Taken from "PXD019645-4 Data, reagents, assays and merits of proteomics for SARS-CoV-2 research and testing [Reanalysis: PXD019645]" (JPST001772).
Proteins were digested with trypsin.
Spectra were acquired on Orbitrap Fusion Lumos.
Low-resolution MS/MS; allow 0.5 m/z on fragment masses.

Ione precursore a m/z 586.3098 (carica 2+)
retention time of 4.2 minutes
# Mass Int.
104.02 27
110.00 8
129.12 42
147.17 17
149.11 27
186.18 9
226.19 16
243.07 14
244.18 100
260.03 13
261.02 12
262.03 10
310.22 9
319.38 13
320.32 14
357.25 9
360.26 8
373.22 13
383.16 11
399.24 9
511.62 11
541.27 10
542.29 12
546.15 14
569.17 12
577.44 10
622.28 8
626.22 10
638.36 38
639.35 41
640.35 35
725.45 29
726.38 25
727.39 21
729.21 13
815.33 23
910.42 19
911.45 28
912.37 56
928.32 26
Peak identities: {"y1": 147.17, "y2": 244.18, "y3": 357.25, "b3": 360.26, "b5": 546.15, "b8": 815.33, "b9": 928.32, "y1-H2O": 129.12, "y2-H2O": 226.19, "b4-H2O": 399.24, "b9-H2O": 910.42, "b9-NH3": 911.45, "y6 or b6-NH3": 626.22, "parent-H2O++": 577.44}
Match: KAC[Carbamidomethyl]GEPTALPK [firm]
Mods: carbamidomethylation on C3 | Molecular formula: C50H86N14O16S | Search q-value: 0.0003 | Observed mass: 1170.605 Da | Stretches of unproven order: K1-C3, G4-E5, P6-A8